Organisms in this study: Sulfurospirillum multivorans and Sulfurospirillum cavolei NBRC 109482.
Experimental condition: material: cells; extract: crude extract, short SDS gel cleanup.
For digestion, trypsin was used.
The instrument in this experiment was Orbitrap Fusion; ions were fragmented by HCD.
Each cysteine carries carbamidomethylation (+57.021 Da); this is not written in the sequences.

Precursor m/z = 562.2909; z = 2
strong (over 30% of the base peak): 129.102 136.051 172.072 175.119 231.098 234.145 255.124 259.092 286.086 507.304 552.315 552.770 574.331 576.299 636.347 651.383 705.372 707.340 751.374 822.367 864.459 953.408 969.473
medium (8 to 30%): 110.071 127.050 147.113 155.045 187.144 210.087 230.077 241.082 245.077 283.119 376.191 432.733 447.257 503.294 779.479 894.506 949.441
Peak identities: 552.315 y4, 651.383 y5, 175.119 y1, 779.479 y6, 894.506 y7, 230.077 b2
Proposed peptides:
- NDDKVYTLR (prob. 90%)
PTMs: none; Monoisotopic mass: 1122.5669 Da; Error: +0.3 ppm; Matched intensity: 14%; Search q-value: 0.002; Source protein: Periplasmic monocarboxylate binding protein of TRAP transport system (SMUL_1915, A0AA86E018); Location: 22-30; Taxon: Sulfurospirillum multivorans; Observed mass: 1122.567 Da; Order not fixed by the main ion series: N1-D2, Y6-L8